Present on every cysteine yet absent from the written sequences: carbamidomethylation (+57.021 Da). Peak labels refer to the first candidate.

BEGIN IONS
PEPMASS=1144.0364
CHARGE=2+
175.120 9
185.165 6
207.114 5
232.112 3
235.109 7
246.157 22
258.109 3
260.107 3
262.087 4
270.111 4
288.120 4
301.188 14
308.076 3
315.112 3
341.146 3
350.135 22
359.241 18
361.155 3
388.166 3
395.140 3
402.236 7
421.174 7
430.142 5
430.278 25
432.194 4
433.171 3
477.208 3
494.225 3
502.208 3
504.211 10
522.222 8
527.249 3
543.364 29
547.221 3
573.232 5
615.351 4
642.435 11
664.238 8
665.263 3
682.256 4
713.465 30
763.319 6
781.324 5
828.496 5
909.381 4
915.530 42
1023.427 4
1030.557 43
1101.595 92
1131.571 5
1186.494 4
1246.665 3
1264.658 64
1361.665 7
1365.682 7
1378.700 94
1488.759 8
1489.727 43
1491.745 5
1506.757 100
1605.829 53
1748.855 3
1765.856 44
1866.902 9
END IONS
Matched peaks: 175.120 (y1 +R) | 246.157 (y2 +A) | 359.241 (y3 +I) | 430.278 (y4 +A) | 543.364 (y5 +L) | 642.435 (y6 +V) | 713.465 (y7 +A) | 828.496 (y8 +D) | 915.530 (y9 +S) | 1030.557 (y10 +D) | 1101.595 (y11 +A) | 1264.658 (y12 +Y) | 1378.700 (y13 +N) | 1506.757 (y14 +Q) | 1605.829 (y15 +V) | 1765.856 (y16 +C) | 1866.902 (y17 +T) | 235.109 (b2 +YA) | 350.135 (b3 +D) | 421.174 (b4 +A) | 522.222 (b5 +T) | 682.256 (b6 +C) | 781.324 (b7 +V) | 909.381 (b8 +Q) | 1023.427 (b9 +N) | 1186.494 (b10 +Y) | 1361.665 (y13-NH3) | 1488.759 (y14-H2O) | 1489.727 (y14-NH3) | 504.211 (b5-H2O) | 664.238 (b6-H2O) | 763.319 (b7-H2O) | 207.114 (a2) | 494.225 (a5) | 232.112 (int. CV-CO) | 258.109 (int. ADA) | 260.107 (int. CV) | 262.087 (int. TC) | 270.111 (int. DAT-H2O) | 288.120 (int. DAT) | 361.155 (int. TCV) | 388.166 (int. CVQ) | 432.194 (int. ATCV) | 477.208 (int. QNYA) | 502.208 (int. CVQN)
Peptide candidates:
1. YADATCVQNYADSDAVLAIAR (confidence 0.99)
Calculated mass: 2286.0587 Da | Intensity explained: 91% | Cleavages seen: 19 of 20 | Protein match: ATP-grasp domain-containing protein (HWQ14_13495, A0A7H8UFI1) | Precursor neutral mass: 2286.058 Da | Order not shown by the fragments: Y1-A2

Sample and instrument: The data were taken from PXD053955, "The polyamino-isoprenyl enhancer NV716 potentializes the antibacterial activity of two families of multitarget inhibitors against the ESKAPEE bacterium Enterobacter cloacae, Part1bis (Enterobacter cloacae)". The biological material was derived from Enterobacter cloacae. Protein digestion was performed with trypsin. The mass spectrometer used for acquisition was Q Exactive Plus. Fragments with a clear isotope pattern were recalculated as singly charged ions.